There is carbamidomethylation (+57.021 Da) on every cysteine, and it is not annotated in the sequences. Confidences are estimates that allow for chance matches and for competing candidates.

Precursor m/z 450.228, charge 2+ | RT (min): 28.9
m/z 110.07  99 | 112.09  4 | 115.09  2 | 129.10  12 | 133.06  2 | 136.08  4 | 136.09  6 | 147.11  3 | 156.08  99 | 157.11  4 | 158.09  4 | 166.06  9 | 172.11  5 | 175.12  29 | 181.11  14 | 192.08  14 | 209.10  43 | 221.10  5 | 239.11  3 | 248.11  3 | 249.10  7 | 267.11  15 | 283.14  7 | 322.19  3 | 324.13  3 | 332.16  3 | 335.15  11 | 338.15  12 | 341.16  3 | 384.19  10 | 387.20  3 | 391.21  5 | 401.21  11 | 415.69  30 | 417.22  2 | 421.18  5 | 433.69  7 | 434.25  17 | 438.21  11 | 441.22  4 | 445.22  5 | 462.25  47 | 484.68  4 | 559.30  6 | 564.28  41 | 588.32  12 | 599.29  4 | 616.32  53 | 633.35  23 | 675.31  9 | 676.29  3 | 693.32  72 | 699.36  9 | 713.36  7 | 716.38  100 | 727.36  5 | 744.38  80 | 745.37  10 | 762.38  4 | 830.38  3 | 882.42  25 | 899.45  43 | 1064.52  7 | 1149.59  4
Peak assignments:
y1 156.08
y3 341.16
y4 438.21
b3 391.21
b4 462.25
b5 559.30
b6 616.32
b7 744.38
y2-NH3 267.11
y3-NH3 324.13
y4-NH3 421.18
b4-NH3 445.22
b6-NH3 599.29
b7-NH3 727.36
a4 434.25
a6 588.32
a7 716.38
precursor-H2O^2 441.22
precursor 899.45
int(PGQ) 283.14
int(YAP) 332.16
immonium H 110.07
immonium R-NH3 112.09
immonium Y 136.08
ID: RAYAPGQH
ID confidence: 0.98
Modifications: none
Chemical formula: C39H58N14O11
Calculated mass: 898.4409 Da
Precursor neutral mass: 898.441 Da
Order not fixed by the main ion series: R1-Y3

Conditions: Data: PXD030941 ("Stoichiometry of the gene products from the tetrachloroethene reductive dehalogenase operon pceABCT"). The digest was prepared with trypsin. MS used: Orbitrap Exploris 480.